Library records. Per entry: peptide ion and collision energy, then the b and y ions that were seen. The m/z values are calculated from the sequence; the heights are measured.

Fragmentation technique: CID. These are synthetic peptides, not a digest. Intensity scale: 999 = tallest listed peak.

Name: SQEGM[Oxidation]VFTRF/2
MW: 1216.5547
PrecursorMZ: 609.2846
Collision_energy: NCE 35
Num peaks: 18
216.098 160 b2+
322.187 200 y2+
345.140 120 b3+
402.162 20 b4+
423.235 310 y3+
501.739 40 y8++
526.745 999 b9++
549.197 80 b5+
565.769 30 y9++
570.303 509 y4+
648.266 140 b6+
669.372 240 y5+
795.334 120 b7+
816.407 80 y6+
873.429 430 y7+
896.382 80 b8+
1002.471 649 y8+
1052.483 30 b9+

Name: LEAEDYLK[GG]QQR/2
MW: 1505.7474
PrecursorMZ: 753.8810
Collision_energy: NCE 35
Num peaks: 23
243.134 120 b2+
303.178 170 y2+
314.171 90 b3+
393.733 20 y5++
431.236 729 y3+
443.214 80 b4+
475.264 70 y6++
532.778 110 y7++
558.241 160 b5+
597.299 50 y8++
632.818 619 y9++
673.374 999 y4+
697.339 420 y10++
721.304 190 b6+
786.458 619 y5+
834.388 270 b7+
949.521 490 y6+
1064.548 440 y7+
1076.526 330 b8+
1193.591 130 y8+
1204.584 90 b9+
1264.628 180 y9+
1332.643 120 b10+

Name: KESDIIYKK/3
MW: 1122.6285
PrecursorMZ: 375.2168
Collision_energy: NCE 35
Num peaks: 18
129.576 20 b2++
147.113 30 y1+
219.639 60 y3++
258.145 20 b2+
275.208 50 y2+
276.181 220 y4++
332.723 999 y5++
343.690 10 b6++
345.177 20 b3+
425.221 10 b7++
433.753 100 y7++
438.271 819 y3+
460.204 430 b4+
489.269 220 b8++
498.274 270 y8++
551.355 210 y4+
573.288 380 b5+
686.372 20 b6+

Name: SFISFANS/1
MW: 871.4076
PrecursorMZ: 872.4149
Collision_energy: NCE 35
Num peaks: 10
291.130 38 y3+
348.192 90 b3+
435.224 77 b4+
438.198 205 y4+
525.230 384 y5+
582.292 320 b5+
638.314 461 y6+
653.329 999 b6+
767.372 858 b7+
785.383 26 y7+

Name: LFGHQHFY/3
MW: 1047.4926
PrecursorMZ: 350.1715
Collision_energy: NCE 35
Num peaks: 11
182.081 90 y1+
228.124 20 b4++
233.608 160 y3++
261.160 70 b2+
329.150 60 y2+
360.682 40 b6++
366.167 60 y5++
394.677 440 y6++
434.217 140 b7++
468.212 999 y7++
594.267 20 y4+

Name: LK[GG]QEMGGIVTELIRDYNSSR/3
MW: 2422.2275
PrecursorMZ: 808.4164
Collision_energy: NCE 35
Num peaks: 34
242.648 10 b3++
356.229 160 b2+
371.162 20 y6++
372.689 20 b5++
449.212 20 y7++
484.288 120 b3+
486.253 20 b8++
562.296 30 y9++
586.311 20 b10++
613.330 60 b4+
626.289 130 y5+
626.818 60 y10++
650.832 10 b11++
677.341 80 y11++
707.374 20 b12++
726.876 150 y12++
741.316 50 y6+
744.371 100 b5+
763.916 50 b13++
783.418 80 y13++
840.439 659 y15++
841.967 120 b14++
858.414 10 b7+
897.417 30 y7+
899.480 70 b15++
905.959 559 y16++
970.481 330 y17++
971.498 649 b8+
981.012 10 b16++
1010.501 20 y8+
1034.510 999 y18++
1070.566 40 b9+
1081.549 30 b18++
1155.579 20 y19++